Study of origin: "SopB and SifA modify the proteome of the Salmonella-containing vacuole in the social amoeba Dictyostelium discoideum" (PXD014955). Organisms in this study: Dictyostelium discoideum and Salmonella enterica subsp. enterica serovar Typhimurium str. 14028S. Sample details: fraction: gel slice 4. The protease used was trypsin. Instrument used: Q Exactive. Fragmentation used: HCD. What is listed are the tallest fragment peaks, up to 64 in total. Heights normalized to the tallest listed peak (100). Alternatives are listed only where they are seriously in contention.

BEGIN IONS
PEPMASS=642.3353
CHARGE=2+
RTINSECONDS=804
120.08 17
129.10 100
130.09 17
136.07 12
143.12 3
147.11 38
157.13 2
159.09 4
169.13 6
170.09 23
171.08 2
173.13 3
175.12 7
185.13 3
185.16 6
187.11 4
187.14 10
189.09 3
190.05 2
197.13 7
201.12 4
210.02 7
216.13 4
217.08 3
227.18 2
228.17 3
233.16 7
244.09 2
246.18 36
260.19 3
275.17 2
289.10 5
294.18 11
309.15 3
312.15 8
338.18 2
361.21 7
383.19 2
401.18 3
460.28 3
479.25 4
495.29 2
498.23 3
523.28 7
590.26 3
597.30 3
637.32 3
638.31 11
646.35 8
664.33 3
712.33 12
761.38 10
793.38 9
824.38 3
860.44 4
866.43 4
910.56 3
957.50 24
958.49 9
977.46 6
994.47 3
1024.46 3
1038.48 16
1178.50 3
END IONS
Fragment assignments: y1 +K (147.11), y2 +V (246.18), y3 +D (361.21), y4 +V (460.28), y5 +W (646.35), y6 +D (761.38), y7 +V (860.44), y8 +P (957.50), y8++ (479.25), b5 (523.28), b6 +D (638.31), b7 +W (824.38), b9 +VD (1038.48), y1-H2O (129.10), y1-NH3 (130.09), y2-H2O (228.17), b3-H2O (309.15), a2 (171.08), a5 (495.29), int(PVD) (312.15), int(VDW) (401.18), int(PVDW) (498.23), int(PVDWV) (597.30), int(PVDWVD) (712.33), imm W (159.09)
ID: [Gln->pyro-Glu]-QSKPVDWVDVK
How sure: secure
Modifications: cyclisation to pyroglutamate on the N-terminus | Calculated mass: 1282.6558 Da | Error: +0.2 ppm | Intensity explained: 62% | Organism: Dictyostelium discoideum | Precursor neutral mass: 1282.656 Da